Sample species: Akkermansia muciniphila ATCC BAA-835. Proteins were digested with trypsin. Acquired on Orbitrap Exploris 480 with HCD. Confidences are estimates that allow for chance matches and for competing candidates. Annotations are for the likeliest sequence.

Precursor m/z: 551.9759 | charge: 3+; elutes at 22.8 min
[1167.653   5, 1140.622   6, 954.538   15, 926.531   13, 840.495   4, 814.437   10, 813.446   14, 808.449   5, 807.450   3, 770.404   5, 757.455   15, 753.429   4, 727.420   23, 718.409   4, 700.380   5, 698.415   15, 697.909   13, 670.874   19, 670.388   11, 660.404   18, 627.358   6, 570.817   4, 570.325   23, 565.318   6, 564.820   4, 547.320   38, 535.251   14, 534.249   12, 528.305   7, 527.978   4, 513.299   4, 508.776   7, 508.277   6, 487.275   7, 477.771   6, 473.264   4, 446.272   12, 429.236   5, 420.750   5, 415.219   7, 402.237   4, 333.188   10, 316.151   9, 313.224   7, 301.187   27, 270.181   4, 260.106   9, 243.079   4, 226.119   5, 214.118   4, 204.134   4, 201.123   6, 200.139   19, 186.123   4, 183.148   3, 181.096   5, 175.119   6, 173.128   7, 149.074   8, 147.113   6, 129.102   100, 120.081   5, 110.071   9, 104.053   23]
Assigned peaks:
m/z 175.119: y1
m/z 333.188: y3
m/z 446.272: y4
m/z 547.320: y5
m/z 660.404: y6
m/z 757.455: y7
m/z 840.495: y8
m/z 420.750: y8^2
m/z 954.538: y9
m/z 477.771: y9^2
m/z 1167.653: y11
m/z 697.909: y13^2
m/z 260.106: b2
m/z 487.275: b4
m/z 700.380: b6
m/z 753.429: y14-NH3^2
m/z 243.079: b2-NH3
m/z 104.053: imm M
m/z 698.415: y13^2 M+1
Candidate: MQKVNVNT(-h2o)PITITGR (90%)
Formula: C71H124N22O21S
Monoisotopic mass: 1652.9032 Da
Mass error: +1.6 ppm
Intensity explained: 31%
Cleavages seen: 10 of 14
Protein: Ribosome hibernation promoting factor (Amuc_0999, B2UQU2)
Measured neutral mass: 1652.906 Da